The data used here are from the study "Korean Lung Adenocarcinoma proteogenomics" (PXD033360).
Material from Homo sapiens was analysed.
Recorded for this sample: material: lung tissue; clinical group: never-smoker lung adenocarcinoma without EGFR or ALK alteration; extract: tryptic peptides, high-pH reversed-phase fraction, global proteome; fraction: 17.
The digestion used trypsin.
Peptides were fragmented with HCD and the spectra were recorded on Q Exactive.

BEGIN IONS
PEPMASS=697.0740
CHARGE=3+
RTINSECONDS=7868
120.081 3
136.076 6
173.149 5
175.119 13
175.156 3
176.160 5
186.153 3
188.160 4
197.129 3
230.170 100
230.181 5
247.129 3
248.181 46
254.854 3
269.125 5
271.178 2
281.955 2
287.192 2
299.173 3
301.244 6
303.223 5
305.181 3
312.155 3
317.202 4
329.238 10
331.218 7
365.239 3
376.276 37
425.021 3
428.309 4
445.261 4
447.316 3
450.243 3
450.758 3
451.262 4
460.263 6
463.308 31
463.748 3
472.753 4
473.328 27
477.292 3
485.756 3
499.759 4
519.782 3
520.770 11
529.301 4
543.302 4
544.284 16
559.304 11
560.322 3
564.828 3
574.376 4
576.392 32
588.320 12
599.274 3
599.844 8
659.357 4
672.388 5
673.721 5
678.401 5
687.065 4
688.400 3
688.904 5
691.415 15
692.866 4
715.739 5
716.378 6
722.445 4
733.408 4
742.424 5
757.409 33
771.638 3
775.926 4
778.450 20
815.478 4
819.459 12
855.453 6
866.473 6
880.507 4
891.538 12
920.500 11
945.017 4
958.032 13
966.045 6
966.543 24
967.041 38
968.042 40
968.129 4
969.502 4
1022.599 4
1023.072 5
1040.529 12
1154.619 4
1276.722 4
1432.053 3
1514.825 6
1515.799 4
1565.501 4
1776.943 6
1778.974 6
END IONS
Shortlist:
1. (tmt)-TEQAGR(me2)NALLSDISK(tmt) [75%]
Measured neutral mass: 2088.200 Da
Ions assigned:
| m/z | ion |
|---|---|
| 230.170 | intact tag |
| 299.173 | internal NAL |
| 303.223 | a(1) |
| 331.218 | b(1) |
| 376.276 | y(1) |
| 450.758 | b(6)²⁺ |
| 451.262 | b(6)²⁺ isotope |
| 460.263 | b(2) |
| 463.308 | y(2) |
| 543.302 | b(8)²⁺ |
| 560.322 | a(3) |
| 576.392 | y(3) |
| 588.320 | b(3) |
| 599.844 | b(9)²⁺ |
| 659.357 | b(4) |
| 691.415 | y(4) |
| 716.378 | b(5) |
| 757.409 | b(12)²⁺ |
| 778.450 | y(5) |
| 815.478 | y(13)²⁺ |
| 891.538 | y(6) |